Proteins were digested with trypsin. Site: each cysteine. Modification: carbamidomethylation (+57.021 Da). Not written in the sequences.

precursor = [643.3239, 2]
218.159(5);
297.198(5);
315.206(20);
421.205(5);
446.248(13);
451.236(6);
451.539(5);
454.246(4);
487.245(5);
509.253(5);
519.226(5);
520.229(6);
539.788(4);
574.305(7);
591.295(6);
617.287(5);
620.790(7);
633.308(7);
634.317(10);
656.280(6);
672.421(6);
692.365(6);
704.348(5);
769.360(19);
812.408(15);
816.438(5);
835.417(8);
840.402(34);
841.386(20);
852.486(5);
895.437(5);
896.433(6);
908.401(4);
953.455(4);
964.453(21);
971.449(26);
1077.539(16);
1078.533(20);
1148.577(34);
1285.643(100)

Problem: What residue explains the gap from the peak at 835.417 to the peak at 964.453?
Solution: That is a gap of 129.036, so it matches glutamate (E) (residue mass 129.043).

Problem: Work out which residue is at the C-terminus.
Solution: Lysine, symbol K.

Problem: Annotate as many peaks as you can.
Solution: y3 315.206 | y4 446.248 | b4 451.236 | precursor-H2O(2+) 634.317 | b7 769.360 | a8 812.408 | y8 835.417 | b8 840.402 | y9 964.453 | b9 971.449 | y10 1077.539 | y10 M+1 1078.533 | y11 1148.577 | precursor 1285.643

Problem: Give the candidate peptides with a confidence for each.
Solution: HALEGFNAMPAK [firm]

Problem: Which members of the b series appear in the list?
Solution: b4, b7, b8 and b9.

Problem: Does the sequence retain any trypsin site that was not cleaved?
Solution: None.